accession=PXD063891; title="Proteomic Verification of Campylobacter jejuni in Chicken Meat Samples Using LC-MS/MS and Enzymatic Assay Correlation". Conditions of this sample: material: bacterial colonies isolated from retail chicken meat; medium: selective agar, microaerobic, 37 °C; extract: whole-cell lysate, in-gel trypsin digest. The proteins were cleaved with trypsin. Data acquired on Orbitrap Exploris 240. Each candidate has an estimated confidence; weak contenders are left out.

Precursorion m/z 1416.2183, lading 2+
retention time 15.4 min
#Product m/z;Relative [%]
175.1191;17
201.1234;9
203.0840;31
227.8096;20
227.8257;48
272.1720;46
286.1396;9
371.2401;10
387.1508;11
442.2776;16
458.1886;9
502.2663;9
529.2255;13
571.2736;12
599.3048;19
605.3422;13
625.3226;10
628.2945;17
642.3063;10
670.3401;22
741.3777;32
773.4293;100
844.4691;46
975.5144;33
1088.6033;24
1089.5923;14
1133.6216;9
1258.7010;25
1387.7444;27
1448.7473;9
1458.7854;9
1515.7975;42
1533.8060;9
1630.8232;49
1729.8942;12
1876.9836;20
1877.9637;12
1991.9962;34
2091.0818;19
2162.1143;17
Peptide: LVDAEAAAVDFVDGAEGLLMAPAYAVPR [0.70]; else IVDAEAAAVDFVDGAEGLLMAPAYAVPR [0.30]
The I/L forms fit the peaks equally well.
Precursor neutral mass: 2830.422 Da
Assignments, assuming the first: [(773.4293, "y7"), (1630.8232, "y16"), (272.1720, "y2"), (844.4691, "y8"), (1515.7975, "y15"), (1991.9962, "y19"), (975.5144, "y9"), (741.3777, "b8"), (203.0840, "MA internal"), (1387.7444, "y13"), (1258.7010, "y12"), (1088.6033, "y10"), (670.3401, "b7"), (1876.9836, "y18"), (599.3048, "b6"), (2091.0818, "y20"), (175.1191, "y1"), (2162.1143, "y21"), (442.2776, "y4"), (605.3422, "y5"), (1729.8942, "y17"), (387.1508, "DAEA internal"), (371.2401, "y3"), (1458.7854, "y14"), (502.2663, "PAYAV internal"), (286.1396, "VDA internal")]